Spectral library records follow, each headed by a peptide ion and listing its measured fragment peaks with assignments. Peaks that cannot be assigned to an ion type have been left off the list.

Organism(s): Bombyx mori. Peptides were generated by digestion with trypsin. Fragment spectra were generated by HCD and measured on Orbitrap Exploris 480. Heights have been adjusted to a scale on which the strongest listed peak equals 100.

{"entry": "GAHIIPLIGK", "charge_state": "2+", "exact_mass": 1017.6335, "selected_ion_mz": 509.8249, "Mz": [110.071,129.102,130.086,147.113,186.123,204.135,248.114,266.125,317.218,324.229,364.235,379.207,445.794,527.357,589.350,640.441,702.435], "rel": [100.0,42.6,17.2,31.8,6.9,27.0,6.4,25.5,9.8,5.8,74.0,16.7,5.3,13.7,5.7,6.8,5.8], "annotation": ["immonium H","y1-H2O+","y1-NH3+","y1+","y2-H2O+","y2+","b3-H2O+","b3+","y3+","internal-IIP","internal-HII","b4+","y8++","y5+","b6+","y6+","b7+"]}
ID confidence: almost certain, 99%

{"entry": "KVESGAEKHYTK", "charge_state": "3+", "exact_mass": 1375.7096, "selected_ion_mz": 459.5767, "Mz": [147.113,200.177,201.124,210.161,211.144,228.171,229.119,230.150,240.135,248.160,258.145,273.135,274.646,301.130,339.199,345.142,411.224,438.735,453.902,467.242,474.749,484.235,501.267,501.753,502.249,510.759,530.273,548.284,555.278,566.277,572.303,575.282,615.810,624.817,676.384,684.324,805.416,829.440,876.455,933.481,1002.491,1003.471,1020.507], "rel": [100.0,9.9,65.8,12.4,25.1,11.7,51.1,24.8,17.4,60.0,10.0,18.9,30.0,52.1,12.4,17.9,62.1,12.3,19.7,21.6,11.5,9.9,11.0,13.7,15.1,53.2,20.8,71.4,9.4,50.6,13.1,42.5,20.9,38.1,26.1,10.6,24.9,9.5,11.2,24.1,12.7,21.9,51.1], "annotation": ["y1+","a2+","internal-VE-CO","b2-H2O+","b2-NH3+","b2+","internal-VE","y2-H2O+","internal-EK-H2O","y2+","internal-EK","internal-HY-CO","y4++","internal-HY","b3-H2O+","internal-ESGA","y3+","y7++","p-NH3+++","y8++","b9-H2O++","b5-NH3+","b5+","y9-H2O++","y9-NH3++","y9++","y4-H2O+","y4+","b6-NH3+","y10-H2O++","b6+","y10++","b11++","y11++","y5+","b7-NH3+","y6+","b8+","y7+","y8+","y9-H2O+","y9-NH3+","y9+"]}
ID confidence: almost certain, 99%

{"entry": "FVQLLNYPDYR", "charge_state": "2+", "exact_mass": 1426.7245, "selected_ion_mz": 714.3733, "Mz": [175.119,214.155,219.150,228.135,242.151,247.144,321.157,338.182,341.219,355.235,375.203,453.208,488.288,533.238,550.263,582.300,810.341,827.370,940.455,1053.538,1164.578,1181.597], "rel": [24.4,16.4,62.5,22.9,11.5,23.7,4.2,100.0,5.8,6.5,48.0,6.7,8.5,11.2,34.0,7.1,9.5,59.1,63.7,47.2,12.7,29.5], "annotation": ["y1+","internal-QL-CO","a2+","internal-VQ","internal-QL","b2+","y2-NH3+","y2+","internal-VQL","internal-QLL","b3+","y3+","b4+","y4-NH3+","y4+","y9-H2O++","y6-NH3+","y6+","y7+","y8+","y9-NH3+","y9+"]}
ID confidence: almost certain, 99%